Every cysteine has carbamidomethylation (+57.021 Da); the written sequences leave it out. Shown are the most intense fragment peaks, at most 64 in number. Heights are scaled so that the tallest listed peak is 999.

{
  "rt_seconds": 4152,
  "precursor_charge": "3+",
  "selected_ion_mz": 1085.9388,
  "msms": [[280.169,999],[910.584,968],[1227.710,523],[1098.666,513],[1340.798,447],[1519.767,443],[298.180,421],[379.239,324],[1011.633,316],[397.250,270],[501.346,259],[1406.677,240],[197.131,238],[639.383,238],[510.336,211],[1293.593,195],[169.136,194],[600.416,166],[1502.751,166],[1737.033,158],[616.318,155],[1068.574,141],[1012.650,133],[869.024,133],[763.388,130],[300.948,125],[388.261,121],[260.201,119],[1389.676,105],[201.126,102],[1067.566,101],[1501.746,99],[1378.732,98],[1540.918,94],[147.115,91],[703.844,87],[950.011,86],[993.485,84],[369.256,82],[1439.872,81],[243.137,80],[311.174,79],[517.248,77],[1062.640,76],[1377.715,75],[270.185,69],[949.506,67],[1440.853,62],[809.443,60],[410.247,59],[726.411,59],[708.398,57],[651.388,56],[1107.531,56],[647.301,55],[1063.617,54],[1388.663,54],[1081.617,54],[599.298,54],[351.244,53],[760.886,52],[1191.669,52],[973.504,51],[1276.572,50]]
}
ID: VGMTQVFTENGELIPVTVIESTPNVVLQLK (0.99)
Modifications: none
Monoisotopic mass: 3254.7472 Da
Precursor mass error: +14.5 ppm
Matched intensity: 80%
Backbone bonds with an ion: 20 of 29
Source protein: Large ribosomal subunit protein uL3 (rplC, A0A2R7ZTX4)
Protein positions: 10-39
Species: Carnobacterium divergens
Precursor neutral mass: 3254.795 Da
Stretches of unproven order: V1-Q5, T8-E9, G11-E12, P15-V16, P23-V25
Ions assigned:
y1	147.115
PV-CO internal	169.136
PV internal	197.131
VT internal	201.126
EL internal	243.137
y2	260.201
PVT-H2O internal	280.169
PVT internal	298.180
PNV internal	311.174
y3	388.261
PVTV internal	397.250
PNVV internal	410.247
y4	501.346
PVTVI internal	510.336
b5	517.248
b6-NH3	599.298
y5	600.416
b6	616.318
PVTVIE internal	639.383
PNVVLQ internal	651.388
b7	763.388
y16^2	869.024
y8	910.584
b9	993.485
y9	1011.633
y10	1098.666
b10	1107.531
y11	1227.710
b12-NH3	1276.572
b12	1293.593
y12	1340.798
b13-H2O	1388.663
b13	1406.677
y13	1439.872
b14-H2O	1501.746
b14-NH3	1502.751
b14	1519.767
y14	1540.918
y16	1737.033

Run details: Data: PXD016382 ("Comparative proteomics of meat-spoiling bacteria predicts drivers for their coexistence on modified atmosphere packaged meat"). Peptides were produced with trypsin as the protease. Instrument = Q Exactive HF-X; fragmentation = HCD.